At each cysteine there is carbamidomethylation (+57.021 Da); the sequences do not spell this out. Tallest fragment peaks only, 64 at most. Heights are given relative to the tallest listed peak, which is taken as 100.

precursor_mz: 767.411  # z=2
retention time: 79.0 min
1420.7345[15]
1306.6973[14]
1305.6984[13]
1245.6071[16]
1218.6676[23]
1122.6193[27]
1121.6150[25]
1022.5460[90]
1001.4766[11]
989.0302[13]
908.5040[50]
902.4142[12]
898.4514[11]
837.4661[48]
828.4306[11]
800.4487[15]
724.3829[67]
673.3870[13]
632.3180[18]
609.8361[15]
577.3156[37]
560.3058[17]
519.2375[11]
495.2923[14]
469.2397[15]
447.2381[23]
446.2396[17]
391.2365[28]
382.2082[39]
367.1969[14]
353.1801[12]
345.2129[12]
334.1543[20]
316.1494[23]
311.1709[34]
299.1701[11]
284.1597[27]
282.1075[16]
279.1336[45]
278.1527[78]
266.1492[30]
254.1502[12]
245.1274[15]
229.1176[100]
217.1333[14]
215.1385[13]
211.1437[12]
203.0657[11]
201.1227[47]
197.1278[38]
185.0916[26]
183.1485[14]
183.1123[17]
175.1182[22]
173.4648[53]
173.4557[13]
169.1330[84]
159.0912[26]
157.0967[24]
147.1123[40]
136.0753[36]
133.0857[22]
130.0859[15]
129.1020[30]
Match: IDSPVNAIFWIMK
ID confidence: 99%
Calculated monoisotopic mass: 1532.8061 Da
Explained intensity: 71%
Cleavages seen: 12 of 12
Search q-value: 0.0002
Measured neutral mass: 1532.807 Da
Residues the ladder does not order: none
Peak labels:
1420.7345[15] y12
1306.6973[14] y11 13C
1305.6984[13] y11
1245.6071[16] none
1218.6676[23] y10
1122.6193[27] y9 13C
1121.6150[25] y9
1022.5460[90] y8
1001.4766[11] none
989.0302[13] none
908.5040[50] y7
902.4142[12] none
898.4514[11] none
837.4661[48] y6
828.4306[11] none
800.4487[15] none
724.3829[67] y5
673.3870[13] none
632.3180[18] none
609.8361[15] y10++
577.3156[37] y4
560.3058[17] none
519.2375[11] none
495.2923[14] int. PVNAI
469.2397[15] none
447.2381[23] int. IFW
446.2396[17] y7-NH3++
391.2365[28] y3
382.2082[39] int. PVNA
367.1969[14] none
353.1801[12] none
345.2129[12] none
334.1543[20] int. FW
316.1494[23] b3
311.1709[34] int. PVN
299.1701[11] int. NAI
284.1597[27] int. SPV
282.1075[16] none
279.1336[45] none
278.1527[78] y2
266.1492[30] int. SPV-H2O
254.1502[12] none
245.1274[15] none
229.1176[100] b2
217.1333[14] none
215.1385[13] none
211.1437[12] none
203.0657[11] int. DS
201.1227[47] a2
197.1278[38] int. PV
185.0916[26] int. SP
183.1485[14] none
183.1123[17] none
175.1182[22] none
173.4648[53] none
173.4557[13] none
169.1330[84] int. PV-CO
159.0912[26] W immonium
157.0967[24] int. SP-CO
147.1123[40] y1
136.0753[36] none
133.0857[22] none
130.0859[15] y1-NH3
129.1020[30] y1-H2O

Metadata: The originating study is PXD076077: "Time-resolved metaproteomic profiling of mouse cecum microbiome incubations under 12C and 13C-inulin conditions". Proteins were cut into peptides with trypsin. Acquisition details: instrument Orbitrap Fusion, fragmentation HCD.